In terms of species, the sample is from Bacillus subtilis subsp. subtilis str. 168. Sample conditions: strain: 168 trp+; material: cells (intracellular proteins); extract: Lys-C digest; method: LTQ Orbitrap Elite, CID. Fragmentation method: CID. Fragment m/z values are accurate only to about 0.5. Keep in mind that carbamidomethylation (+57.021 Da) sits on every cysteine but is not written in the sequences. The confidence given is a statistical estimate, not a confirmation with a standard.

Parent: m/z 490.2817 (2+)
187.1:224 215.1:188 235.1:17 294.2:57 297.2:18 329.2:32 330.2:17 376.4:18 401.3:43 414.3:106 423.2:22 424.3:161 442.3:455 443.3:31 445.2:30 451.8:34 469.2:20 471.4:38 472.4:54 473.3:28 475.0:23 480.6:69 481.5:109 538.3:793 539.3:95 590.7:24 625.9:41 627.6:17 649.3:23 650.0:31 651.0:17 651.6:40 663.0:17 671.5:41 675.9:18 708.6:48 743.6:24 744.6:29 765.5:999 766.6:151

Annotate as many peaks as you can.
765.5 y7, 215.1 b2, 708.6 b7, 187.1 a2, 481.5 precursor-H2O++, 766.6 y7 iso1

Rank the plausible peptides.
LTDIPPAPR, highly likely, 90%

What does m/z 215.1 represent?
m/z 215.1, ion b2, the first 2 residues (LT), charge 1+.

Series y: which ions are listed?
y7.